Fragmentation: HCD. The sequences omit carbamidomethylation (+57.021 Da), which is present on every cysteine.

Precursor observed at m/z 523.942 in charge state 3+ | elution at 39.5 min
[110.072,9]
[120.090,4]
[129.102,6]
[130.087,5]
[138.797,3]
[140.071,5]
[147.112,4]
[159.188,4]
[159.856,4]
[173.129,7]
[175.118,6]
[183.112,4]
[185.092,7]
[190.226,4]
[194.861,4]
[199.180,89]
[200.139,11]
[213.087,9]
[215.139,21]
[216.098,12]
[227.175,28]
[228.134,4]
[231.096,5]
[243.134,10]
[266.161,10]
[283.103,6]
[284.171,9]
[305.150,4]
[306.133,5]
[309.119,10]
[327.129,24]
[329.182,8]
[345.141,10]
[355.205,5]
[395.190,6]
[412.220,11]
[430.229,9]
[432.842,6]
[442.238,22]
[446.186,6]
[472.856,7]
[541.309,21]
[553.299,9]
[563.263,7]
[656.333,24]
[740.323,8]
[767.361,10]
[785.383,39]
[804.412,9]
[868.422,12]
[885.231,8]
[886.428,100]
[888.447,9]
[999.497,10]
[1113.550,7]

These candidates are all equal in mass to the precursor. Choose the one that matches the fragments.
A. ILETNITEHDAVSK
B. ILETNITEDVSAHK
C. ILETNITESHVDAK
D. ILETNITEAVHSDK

Select B (ILETNITEDVSAHK). The matched b and y ions number 7 for A, 11 for B, 7 for C and 7 for D.

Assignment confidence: very high, 99%
Peak assignments: 110.072 imm H, 129.102 y(1)-H2O, 130.087 y(1)-NH3, 147.112 y(1), 199.180 a(2), 200.139 internal NI-CO, 213.087 internal ET-H2O, 215.139 internal IT, 216.098 internal TN, 227.175 b(2), 228.134 internal NI, 231.096 internal ET, 243.134 internal LE, 266.161 y(2)-H2O, 284.171 y(2), 327.129 internal ETN-H2O, 329.182 internal TNI, 345.141 internal ETN, 355.205 y(3), 430.229 internal TNIT, 442.238 y(4), 541.309 y(5), 553.299 b(5)-H2O, 656.333 y(6), 767.361 y(7)-H2O, 785.383 y(7), 868.422 y(8)-H2O, 886.428 y(8), 999.497 y(9), 1113.550 y(10)